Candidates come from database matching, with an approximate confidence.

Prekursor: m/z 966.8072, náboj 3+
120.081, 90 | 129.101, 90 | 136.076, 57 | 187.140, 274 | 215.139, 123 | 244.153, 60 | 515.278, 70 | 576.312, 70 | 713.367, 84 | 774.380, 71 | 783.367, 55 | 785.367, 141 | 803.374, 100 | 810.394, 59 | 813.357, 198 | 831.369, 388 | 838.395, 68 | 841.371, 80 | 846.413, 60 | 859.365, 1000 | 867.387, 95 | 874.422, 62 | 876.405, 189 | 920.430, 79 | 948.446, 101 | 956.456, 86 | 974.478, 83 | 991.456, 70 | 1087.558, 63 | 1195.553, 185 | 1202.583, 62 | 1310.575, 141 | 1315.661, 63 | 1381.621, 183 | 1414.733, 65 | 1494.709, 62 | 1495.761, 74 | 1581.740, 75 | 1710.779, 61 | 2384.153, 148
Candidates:
1) TLSNVTTATISIDSLADGFDYHSSINR	fairly confident
Modifications: none | Mass error: -1.6 ppm | Backbone bonds with an ion: 10 of 26 | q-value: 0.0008
Assignments:
y(5) 576.312
y(6) 713.367
y(8) 991.456
y(10) 1195.553
y(11) 1310.575
y(12) 1381.621
y(13) 1494.709
y(14) 1581.740
y(22) 2384.153
b(2) 215.139
b(5) 515.278
Imm-F 120.081
Imm-Y 136.076

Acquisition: Digest: trypsin.